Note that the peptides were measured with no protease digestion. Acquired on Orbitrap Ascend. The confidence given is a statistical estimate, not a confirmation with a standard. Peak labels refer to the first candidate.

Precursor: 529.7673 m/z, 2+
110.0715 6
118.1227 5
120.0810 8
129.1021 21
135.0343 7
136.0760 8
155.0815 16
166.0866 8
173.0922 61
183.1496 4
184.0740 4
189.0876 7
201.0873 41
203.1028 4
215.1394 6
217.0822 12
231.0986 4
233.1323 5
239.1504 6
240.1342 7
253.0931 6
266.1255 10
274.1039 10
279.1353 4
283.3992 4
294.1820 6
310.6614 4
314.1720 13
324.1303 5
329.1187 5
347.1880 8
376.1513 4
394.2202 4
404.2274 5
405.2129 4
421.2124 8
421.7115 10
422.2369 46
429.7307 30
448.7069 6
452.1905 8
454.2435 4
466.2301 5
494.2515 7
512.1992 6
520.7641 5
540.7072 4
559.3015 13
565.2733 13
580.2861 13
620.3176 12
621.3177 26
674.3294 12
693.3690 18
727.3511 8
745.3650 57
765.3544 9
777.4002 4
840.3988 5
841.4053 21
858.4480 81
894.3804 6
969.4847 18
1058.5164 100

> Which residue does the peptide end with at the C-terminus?
Phenylalanine, written F.

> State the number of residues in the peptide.
Peptide length = 9 residues.

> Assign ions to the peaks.
y1 166.0866, y2 294.1820, y3 422.2369, y4 559.3015, y5 674.3294, y6 745.3650, y7 858.4480, y7^2 429.7307, y8^2 494.2515, b2 201.0873, b3 314.1720, b7 765.3544, y3-18 404.2274, y3-17 405.2129, y6-18 727.3511, y7-17^2 421.2124, y8-18 969.4847, a2 173.0922, parent-18^2 520.7641, int. DH 253.0931, int. HQ 266.1255, int. ADH 324.1303, int. HQK 394.2202, int. ADHQ 452.1905, H immonium 110.0715, F immonium 120.0810

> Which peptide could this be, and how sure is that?
AELADHQKF [0.99]

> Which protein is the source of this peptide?
Histone-lysine N-methyltransferase MECOM (MECOM, Q03112), residues 222 to 230.

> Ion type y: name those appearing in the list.
y1, y2, y3, y4, y5, y6, y7 and y8.

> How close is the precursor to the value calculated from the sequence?
Calculated m/z: 529.7669; error: +0.7 ppm.

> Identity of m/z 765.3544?
The signal at m/z 765.3544 corresponds to b7, namely the first 7 residues (AELADHQ), charge 1+.